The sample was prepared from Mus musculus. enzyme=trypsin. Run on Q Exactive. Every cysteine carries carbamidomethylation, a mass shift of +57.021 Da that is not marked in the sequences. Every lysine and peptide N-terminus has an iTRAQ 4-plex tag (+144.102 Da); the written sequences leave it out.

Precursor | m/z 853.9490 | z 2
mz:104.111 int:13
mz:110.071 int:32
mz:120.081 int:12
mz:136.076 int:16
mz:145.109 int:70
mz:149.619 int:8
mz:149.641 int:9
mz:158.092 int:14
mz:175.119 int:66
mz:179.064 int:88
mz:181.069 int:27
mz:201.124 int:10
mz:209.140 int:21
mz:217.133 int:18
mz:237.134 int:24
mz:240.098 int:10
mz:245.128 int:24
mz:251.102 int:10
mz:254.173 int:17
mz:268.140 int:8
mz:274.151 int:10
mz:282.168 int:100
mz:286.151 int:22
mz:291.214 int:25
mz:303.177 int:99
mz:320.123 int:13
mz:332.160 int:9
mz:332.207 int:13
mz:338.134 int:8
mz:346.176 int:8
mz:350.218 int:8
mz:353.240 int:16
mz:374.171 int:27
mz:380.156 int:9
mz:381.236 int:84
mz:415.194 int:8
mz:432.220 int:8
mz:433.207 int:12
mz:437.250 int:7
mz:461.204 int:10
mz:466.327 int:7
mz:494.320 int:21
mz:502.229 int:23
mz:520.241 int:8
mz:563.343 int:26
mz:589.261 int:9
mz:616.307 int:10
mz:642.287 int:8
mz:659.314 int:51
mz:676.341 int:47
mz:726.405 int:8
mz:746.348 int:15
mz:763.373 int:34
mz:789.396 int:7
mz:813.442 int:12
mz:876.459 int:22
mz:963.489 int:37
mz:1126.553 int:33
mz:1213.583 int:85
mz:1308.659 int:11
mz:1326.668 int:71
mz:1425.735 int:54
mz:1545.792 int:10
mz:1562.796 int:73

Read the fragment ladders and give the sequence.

The precursor is at m/z 853.9490, its charge is 2+, and its neutral mass is 1705.883 Da.

For the y series, read from the C-terminus and start from water plus a proton (19.018):
y1 175.119: +156.101 = R
y2 303.177: +128.058 = Q
y3 432.220: +129.043 = E
y5 676.341: +244.121 = a gap that could be F + P, or L/I + M
y6 763.373: +87.032 = S
y7 876.459: +113.086 = L/I
y8 963.489: +87.030 = S
y9 1126.553: +163.064 = Y
y10 1213.583: +87.030 = S
y11 1326.668: +113.085 = L/I
y12 1425.735: +99.067 = V
Last y ion to MH+: 281.16 = H with the terminal +144.10

b series from the N-terminal end, starting value H+ (1.007):
b1 282.168: +281.161 = H with the terminal +144.10
b2 381.236: +99.068 = V
b3 494.320: +113.084 = L/I

So far the sequence reads HVLSYSLS{244.121}EQR, with masses in place of the unread parts. L = Leu or Ile.

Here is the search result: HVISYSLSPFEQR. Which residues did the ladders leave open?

244.121 = PF (calculated 244.121)
Peptide mass: 1705.891 Da (calculated).

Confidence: confident, 99%
Explained peaks: 282.17 (b1) | 303.18 (y2) | 1213.58 (y10) | 381.24 (b2) | 1326.67 (y11) | 145.11 (cleaved tag) | 175.12 (y1) | 1425.74 (y12) | 659.31 (y5-NH3) | 676.34 (y5) | 963.49 (y8) | 763.37 (y6) | 1126.55 (y9) | 110.07 (immonium H) | 374.17 (PFE internal) | 563.34 (b4-H2O) | 245.13 (PF internal) | 502.23 (PFEQ internal) | 286.15 (y2-NH3) | 876.46 (y7) | 494.32 (b3) | 217.13 (PF-CO internal) | 254.17 (a1) | 353.24 (a2) | 136.08 (immonium Y) | 746.35 (y6-NH3) | 158.09 (y1-NH3) | 320.12 (SYS-H2O internal) | 813.44 (b6-H2O) | 120.08 (immonium F) | 1308.66 (y11-H2O) | 461.20 (SPFE internal) | 201.12 (IS internal) | 251.10 (SY internal) | 332.16 (SPF internal) | 726.41 (b5-H2O) | 415.19 (y3-NH3) | 338.13 (SYS internal) | 432.22 (y3) | 466.33 (a3)